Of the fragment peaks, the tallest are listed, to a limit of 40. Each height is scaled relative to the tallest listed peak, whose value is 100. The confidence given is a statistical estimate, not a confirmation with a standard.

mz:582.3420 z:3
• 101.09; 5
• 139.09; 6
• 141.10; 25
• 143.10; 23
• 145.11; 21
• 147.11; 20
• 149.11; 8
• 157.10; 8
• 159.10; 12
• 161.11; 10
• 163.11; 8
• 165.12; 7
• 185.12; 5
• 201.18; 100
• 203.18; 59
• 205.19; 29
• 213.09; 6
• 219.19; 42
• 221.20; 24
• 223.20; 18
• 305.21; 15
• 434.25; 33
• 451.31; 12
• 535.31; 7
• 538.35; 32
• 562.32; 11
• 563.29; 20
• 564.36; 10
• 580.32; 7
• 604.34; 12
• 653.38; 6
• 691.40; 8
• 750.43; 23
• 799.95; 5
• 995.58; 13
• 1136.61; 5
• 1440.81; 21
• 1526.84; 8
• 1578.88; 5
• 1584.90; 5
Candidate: [iTRAQ8plex]-EEK[iTRAQ8plex]PDSK[iTRAQ8plex]
Assignment confidence: 99%
Calculated mass: 1744.0135 Da | Mass error: -5.3 ppm | Cleavages seen: 6 of 6
Labelled peaks:
ion	m/z
b1	434.25
y1	451.31
a2	535.31
y2	538.35
b2	563.29
b5++	604.34
y3	653.38
y4	750.43
b3	995.58

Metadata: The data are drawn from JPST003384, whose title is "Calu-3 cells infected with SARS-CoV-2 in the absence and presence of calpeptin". Species sampled: Homo sapiens. Experimental condition: strain: Calu-3; material: cells. Cleavage enzyme: trypsin. Instrument | TripleTOF 5600.